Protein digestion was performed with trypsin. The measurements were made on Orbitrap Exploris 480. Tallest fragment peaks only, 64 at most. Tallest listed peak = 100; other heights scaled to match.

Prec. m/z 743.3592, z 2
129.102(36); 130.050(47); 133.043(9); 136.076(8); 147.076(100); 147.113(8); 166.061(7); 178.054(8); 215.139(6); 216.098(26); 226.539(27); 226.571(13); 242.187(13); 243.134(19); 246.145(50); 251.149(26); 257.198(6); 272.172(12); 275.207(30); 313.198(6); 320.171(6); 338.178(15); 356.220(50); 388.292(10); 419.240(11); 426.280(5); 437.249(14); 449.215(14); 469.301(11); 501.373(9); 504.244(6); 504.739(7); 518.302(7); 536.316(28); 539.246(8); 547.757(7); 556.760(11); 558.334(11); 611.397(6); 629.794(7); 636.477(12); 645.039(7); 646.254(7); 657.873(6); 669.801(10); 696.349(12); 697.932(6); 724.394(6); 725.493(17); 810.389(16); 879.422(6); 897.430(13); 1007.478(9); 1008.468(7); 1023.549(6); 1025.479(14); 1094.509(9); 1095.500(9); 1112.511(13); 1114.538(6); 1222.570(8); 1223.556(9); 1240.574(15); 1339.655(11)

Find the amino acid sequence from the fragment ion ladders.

With a charge of 2+, the precursor at m/z 743.3592 amounts to 1484.704 Da as a neutral molecule.

With a proton (1.007) as the starting point, the b ladder from the N-terminus reads:
b2 251.149: +250.142 = a gap that could be H + L/I
b3 338.178: +87.029 = S
b4 437.249: +99.071 = V
b5 536.316: +99.067 = V
b6 696.349: +160.033 = C(+57.02)
b7 810.389: +114.040 = N
b8 897.430: +87.041 = S
b9 1025.479: +128.049 = Q
b10 1112.511: +87.032 = S
b11 1240.574: +128.063 = Q
b12 1339.655: +99.081 = V
Subtract the last b ion from the whole peptide (MH+, less water): 128.05 = Q

So far the sequence reads <250.142>SVVC(cam)NSQSQVQ, with masses in place of the unread parts.

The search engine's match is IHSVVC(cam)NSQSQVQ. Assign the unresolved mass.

IH accounts for the 250.142 gap (calc. 250.143).
Total: 1484.704 Da calculated, 1484.704 Da from the precursor.

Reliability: very high
What each peak is:
y1: 147.076
y2: 246.145
b2: 251.149
b3: 338.178
b4: 437.249
b5: 536.316
b6: 696.349
b7: 810.389
b8: 897.430
b8++: 449.215
b9: 1025.479
b10: 1112.511
b10++: 556.760
b11: 1240.574
b12: 1339.655
y1-NH3: 130.050
b3-H2O: 320.171
b4-H2O: 419.240
b5-H2O: 518.302
b8-H2O: 879.422
b9-H2O: 1007.478
b9-H2O++: 504.244
b10-H2O: 1094.509
b10-NH3: 1095.500
b10-H2O++: 547.757
b11-H2O: 1222.570
b11-NH3: 1223.556
int. SQ: 216.098
imm. C(cam): 133.043